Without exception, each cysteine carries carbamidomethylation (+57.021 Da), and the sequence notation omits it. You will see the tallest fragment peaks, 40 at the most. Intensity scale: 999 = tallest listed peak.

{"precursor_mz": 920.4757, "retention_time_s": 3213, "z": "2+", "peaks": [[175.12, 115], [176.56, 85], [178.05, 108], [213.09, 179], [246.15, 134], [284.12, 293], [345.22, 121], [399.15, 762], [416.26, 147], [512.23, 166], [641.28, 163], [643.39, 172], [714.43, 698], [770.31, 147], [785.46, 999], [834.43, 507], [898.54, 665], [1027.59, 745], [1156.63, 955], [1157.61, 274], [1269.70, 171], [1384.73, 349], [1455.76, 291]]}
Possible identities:
- ATPDADLEELAANIAVAR | almost certain, 99%
PTMs: none
Mass error: -0.3 ppm
Backbone bonds with an ion: 14 of 17
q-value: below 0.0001
Protein's organism: Amycolatopsis mediterranei
Stretches of unproven order: A1-T2, P3-D4, N13-I14
Fragment matches: 175.12 = y1+, 246.15 = y2+, 345.22 = y3+, 416.26 = y4+, 643.39 = y6+, 714.43 = y7+, 785.46 = y8+, 898.54 = y9+, 1027.59 = y10+, 1156.63 = y11+, 1269.70 = y12+, 1384.73 = y13+, 1455.76 = y14+, 834.43 = y16++, 213.09 = int. PD, 284.12 = int. PDA, 399.15 = int. PDAD, 512.23 = int. PDADL, 641.28 = int. PDADLE

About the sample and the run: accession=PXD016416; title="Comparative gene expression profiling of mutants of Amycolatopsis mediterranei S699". Origin (species): Amycolatopsis mediterranei S699. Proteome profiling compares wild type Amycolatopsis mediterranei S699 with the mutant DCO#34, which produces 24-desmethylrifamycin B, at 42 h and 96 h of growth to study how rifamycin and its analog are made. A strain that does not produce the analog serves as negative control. Experimental condition: material: cells. Digestion enzyme: trypsin. The instrument was Q Exactive.